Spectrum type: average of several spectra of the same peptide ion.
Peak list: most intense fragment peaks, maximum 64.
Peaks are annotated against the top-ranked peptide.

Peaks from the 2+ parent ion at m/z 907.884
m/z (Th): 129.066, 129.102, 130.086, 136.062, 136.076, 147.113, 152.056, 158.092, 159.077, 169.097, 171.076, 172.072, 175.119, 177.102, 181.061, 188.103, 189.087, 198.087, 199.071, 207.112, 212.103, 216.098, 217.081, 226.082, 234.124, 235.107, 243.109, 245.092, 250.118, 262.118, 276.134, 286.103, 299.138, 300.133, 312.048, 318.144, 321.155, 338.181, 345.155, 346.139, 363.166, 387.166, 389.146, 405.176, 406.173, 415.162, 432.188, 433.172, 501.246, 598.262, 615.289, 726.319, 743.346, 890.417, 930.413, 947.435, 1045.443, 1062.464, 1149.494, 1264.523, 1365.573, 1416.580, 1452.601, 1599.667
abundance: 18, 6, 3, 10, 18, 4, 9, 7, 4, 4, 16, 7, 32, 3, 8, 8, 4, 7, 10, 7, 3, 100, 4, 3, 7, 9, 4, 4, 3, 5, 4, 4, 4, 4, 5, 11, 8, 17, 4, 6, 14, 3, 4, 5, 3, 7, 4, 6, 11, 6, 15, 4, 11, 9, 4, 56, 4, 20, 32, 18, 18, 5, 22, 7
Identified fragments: y1 (175.119), y2 (338.181), y3 (501.246), y4 (615.289), y5 (743.346), y6 (890.417), y7 (947.435), y8 (1062.464), y9 (1149.494), y10 (1264.523), y11 (1365.573), y12 (1452.601), y13 (1599.667), b2 (216.098), b3 (363.166), y1-NH3 (158.092), y2-NH3 (321.155), y4-NH3 (598.262), y5-NH3 (726.319), y7-NH3 (930.413), y8-NH3 (1045.443), b2-H2O (198.087), b2-NH3 (199.071), b3-H2O (345.155), b3-NH3 (346.139), b4-H2O (432.188), b4-NH3 (433.172), a2 (188.103), int(ST-H2O) (171.076), int(ST) (189.087), int(FS-CO) (207.112), int(TD) (217.081), int(NF-CO) (234.124), int(FS) (235.107), int(QN) (243.109), int(NF) (262.118), int(FQ) (276.134), int(QNY) (406.173), immonium Y (136.076)
Match: TNFSTDSN[+0.9840]GFQNYYR (0.99)
Modified residues: deamidation on N8
Molecular formula: C79H107N21O29
Calculated mass: 1813.7544 Da
Share of listed intensity explained: 80%
Bonds covered: 13 of 14
Order taken from the database: T1-N2

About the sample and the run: In terms of species, the sample is from Escherichia coli. Ions fragmented via HCD.